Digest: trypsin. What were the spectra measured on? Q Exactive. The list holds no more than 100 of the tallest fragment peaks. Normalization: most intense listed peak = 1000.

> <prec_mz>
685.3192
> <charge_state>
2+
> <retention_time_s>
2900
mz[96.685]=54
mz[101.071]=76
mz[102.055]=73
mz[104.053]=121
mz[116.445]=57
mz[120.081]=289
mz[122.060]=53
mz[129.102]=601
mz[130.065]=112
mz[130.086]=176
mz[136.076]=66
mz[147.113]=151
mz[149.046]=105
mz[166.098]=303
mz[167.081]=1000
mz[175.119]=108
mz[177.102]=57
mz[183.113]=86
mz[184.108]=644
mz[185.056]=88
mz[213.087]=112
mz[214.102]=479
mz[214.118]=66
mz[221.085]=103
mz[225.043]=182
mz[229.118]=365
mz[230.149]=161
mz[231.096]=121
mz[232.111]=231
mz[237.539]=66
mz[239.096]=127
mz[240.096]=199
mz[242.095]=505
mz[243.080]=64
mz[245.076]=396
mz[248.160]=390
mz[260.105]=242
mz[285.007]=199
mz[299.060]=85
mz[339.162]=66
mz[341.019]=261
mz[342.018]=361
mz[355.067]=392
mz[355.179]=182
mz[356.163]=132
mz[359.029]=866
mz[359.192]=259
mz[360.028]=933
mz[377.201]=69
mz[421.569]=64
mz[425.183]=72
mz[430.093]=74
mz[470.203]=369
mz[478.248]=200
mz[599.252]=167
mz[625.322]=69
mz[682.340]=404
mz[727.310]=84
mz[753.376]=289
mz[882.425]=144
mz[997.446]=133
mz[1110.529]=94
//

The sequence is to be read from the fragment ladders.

The precursor, m/z 685.3192 with charge state 2+, has neutral mass 1368.624 Da.

y ladder (C-terminus first), start = water + proton (19.018):
y1 147.113: +128.095 = K
y2 248.160: +101.047 = T
y3 377.201: +129.041 = E
y4 478.248: +101.047 = T
y5 625.322: +147.074 = F
y6 682.340: +57.018 = G
y7 753.376: +71.036 = A
y8 882.425: +129.049 = E
y9 997.446: +115.021 = D
y10 1110.529: +113.083 = L/I
Subtracting the last y ion from MH+: 259.10 = possibly C + R, or M + Q (order not shown)

From these steps alone: <259.10>LDEAGFTETK. Each L may be isoleucine.

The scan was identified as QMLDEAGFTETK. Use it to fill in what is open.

QM weighs 259.099, for the gap of 259.10.
The peptide's calculated mass is 1368.623 Da.

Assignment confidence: 99%
Peak assignments:
| m/z | ion |
|---|---|
| 101.071 | a1 |
| 102.055 | imm. E |
| 104.053 | imm. M |
| 120.081 | imm. F |
| 129.102 | y1-18 |
| 130.086 | y1-17 |
| 147.113 | y1 |
| 230.149 | y2-18 |
| 232.111 | a2 |
| 242.095 | b2-18 |
| 243.080 | b2-17 |
| 248.160 | y2 |
| 260.105 | b2 |
| 355.179 | b3-18 |
| 356.163 | b3-17 |
| 359.192 | y3-18 |
| 377.201 | y3 |
| 470.203 | b4-18 |
| 478.248 | y4 |
| 599.252 | b5-18 |
| 625.322 | y5 |
| 682.340 | y6 |
| 727.310 | b7-18 |
| 753.376 | y7 |
| 882.425 | y8 |
| 997.446 | y9 |
| 1110.529 | y10 |